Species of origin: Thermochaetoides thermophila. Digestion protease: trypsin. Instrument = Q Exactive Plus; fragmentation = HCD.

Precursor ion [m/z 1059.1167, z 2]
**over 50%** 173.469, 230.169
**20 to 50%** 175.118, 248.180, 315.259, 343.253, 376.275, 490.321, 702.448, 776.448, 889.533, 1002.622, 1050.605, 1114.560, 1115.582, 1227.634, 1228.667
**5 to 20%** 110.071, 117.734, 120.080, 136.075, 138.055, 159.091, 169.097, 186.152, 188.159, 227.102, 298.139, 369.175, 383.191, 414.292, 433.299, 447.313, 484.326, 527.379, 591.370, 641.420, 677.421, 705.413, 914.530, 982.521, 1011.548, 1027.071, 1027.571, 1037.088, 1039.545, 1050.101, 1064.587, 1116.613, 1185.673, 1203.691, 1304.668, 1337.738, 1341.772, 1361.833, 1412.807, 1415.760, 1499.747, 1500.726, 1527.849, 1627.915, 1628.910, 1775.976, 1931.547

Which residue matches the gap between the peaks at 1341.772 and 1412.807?
The match is alanine (A): gap 71.035, residue mass 71.037.

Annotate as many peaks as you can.
y1+ at 175.12, y6+ at 702.45, y8+ at 914.53, y12+ at 1341.77, y13+ at 1412.81, b1+ at 343.25, b2+ at 490.32, b3+ at 591.37, b4+ at 705.41, b5+ at 776.45, b6+ at 889.53, b7+ at 1002.62, b9+ at 1203.69, b11+ at 1415.76, y9-NH3+ at 1011.55, b9-H2O+ at 1185.67, a1+ at 315.26, a4+ at 677.42, parent-H2O++ at 1050.10, parent-NH3++ at 1050.61, immonium F at 120.08, whole tag at 230.17

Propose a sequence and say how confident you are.
1. [TMT6plex]-IFTNALLSNPDITSLIR (strong, 90%)